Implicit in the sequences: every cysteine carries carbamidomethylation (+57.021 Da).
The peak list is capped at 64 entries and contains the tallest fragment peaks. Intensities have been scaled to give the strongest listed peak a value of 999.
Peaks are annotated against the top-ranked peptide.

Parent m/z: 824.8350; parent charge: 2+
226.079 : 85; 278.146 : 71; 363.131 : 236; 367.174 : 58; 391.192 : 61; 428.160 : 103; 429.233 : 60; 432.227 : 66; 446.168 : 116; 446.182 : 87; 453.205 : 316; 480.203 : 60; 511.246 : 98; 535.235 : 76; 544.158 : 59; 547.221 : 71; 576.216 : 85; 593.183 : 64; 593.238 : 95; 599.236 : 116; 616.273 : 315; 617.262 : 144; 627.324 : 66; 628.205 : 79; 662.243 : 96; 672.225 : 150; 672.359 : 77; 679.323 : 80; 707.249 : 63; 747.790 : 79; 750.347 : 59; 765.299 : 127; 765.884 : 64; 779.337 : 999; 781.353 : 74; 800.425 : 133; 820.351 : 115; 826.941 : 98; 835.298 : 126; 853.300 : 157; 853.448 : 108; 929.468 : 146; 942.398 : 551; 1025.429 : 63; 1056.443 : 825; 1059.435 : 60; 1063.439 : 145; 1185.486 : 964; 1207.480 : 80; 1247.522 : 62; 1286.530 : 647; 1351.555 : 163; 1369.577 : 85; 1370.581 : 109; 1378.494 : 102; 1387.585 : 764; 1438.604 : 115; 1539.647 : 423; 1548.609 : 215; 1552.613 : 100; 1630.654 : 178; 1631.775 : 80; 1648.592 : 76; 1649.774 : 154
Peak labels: 363.131 (b3) | 446.168 (b4-H2O) | 453.205 (y3) | 593.238 (y8^2) | 599.236 (y4-NH3) | 616.273 (y4) | 765.299 (y11-H2O^2) | 779.337 (y5) | 853.300 (b7-NH3) | 942.398 (y6) | 1056.443 (y7) | 1185.486 (y8) | 1286.530 (y9) | 1369.577 (y10-H2O) | 1370.581 (y10-H2O isotope) | 1387.585 (y10)
Putative peptide: TCTTENYYYYDR, almost certain, 99%
PTMs: only the fixed ones; Elemental formula: C72H97N17O26S; Precursor mass error: +2.6 ppm; Explained intensity: 57%; Bond coverage: 8 of 11; Species: Mus musculus; Neutral mass: 1647.655 Da; Order taken from the database: T1-C2, Y10-R12

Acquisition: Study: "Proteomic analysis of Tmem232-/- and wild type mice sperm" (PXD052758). The sample derives from Mus musculus. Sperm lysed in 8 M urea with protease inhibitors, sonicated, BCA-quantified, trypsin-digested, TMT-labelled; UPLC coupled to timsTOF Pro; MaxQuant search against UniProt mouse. Experimental condition: material: sperm from caudal epididymis; time: 8 weeks old; multiplexed genotypes: Tmem232 knockout and wild type. The proteins were cleaved with trypsin. MS/MS acquired on timsTOF Pro. Fragment peaks have been charge-reduced to 1+ wherever their charge could be determined.